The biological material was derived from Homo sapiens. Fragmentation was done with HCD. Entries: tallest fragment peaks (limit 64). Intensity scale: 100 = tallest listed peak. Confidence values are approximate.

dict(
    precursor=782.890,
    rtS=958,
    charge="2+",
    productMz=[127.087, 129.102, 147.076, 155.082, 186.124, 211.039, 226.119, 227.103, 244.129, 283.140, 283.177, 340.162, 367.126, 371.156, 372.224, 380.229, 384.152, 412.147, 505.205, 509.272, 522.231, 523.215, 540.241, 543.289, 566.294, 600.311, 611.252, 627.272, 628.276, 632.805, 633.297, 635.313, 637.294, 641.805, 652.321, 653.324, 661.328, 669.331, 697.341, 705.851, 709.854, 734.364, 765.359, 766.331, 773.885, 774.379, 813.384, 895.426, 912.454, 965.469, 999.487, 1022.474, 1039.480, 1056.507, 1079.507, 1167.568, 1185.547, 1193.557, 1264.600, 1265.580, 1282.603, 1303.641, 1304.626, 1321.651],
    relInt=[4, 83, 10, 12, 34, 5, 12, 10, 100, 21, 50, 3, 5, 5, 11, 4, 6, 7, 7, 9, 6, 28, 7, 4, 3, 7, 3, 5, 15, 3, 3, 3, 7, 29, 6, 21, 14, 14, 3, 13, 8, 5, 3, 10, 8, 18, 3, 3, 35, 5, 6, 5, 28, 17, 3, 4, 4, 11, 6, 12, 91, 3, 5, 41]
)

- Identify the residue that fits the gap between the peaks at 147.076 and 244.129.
  The spacing of 97.053 matches proline (P), whose residue mass is 97.053.

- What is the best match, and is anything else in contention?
  PGKPEGSPSQGGNKPQ
Estimated probability: 0.99
Runners-up: -

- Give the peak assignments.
  244.129	y2
1282.603	y13
283.177	b3
1321.651	b14
912.454	y9
186.124	int(GK)
641.805	y13^2
1039.480	y11-NH3
653.324	b7
774.379	precursor-NH3^2
1056.507	y11
661.328	b14^2
705.851	y14^2
226.119	y2-H2O
1265.580	y13-NH3
155.082	b2
1193.557	b13
372.224	y3
147.076	y1
227.103	y2-NH3
509.272	b5
773.885	precursor-H2O^2
709.854	b15^2
600.311	y6
999.487	y10
652.321	b14-H2O^2
1264.600	y13-H2O
1304.626	b14-NH3
965.469	b10
734.364	y15^2
371.156	int(PEGS)
1185.547	y12
127.087	a2
543.289	y5
380.229	b4
632.805	y13-H2O^2
1079.507	b12
633.297	y13-NH3^2
697.341	y14-NH3^2
1303.641	b14-H2O
895.426	y9-NH3
635.313	b7-H2O
566.294	b6

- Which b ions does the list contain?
  b2, b3, b4, b5, b6, b7, b10, b12, b13, b14 and b15.

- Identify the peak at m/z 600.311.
  Ion: y6. m/z: 600.311. Corresponds to the last 6 residues (GGNKPQ), charge 1+.

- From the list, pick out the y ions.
  y1, y2, y3, y5, y6, y9, y10, y11, y12, y13, y14 and y15.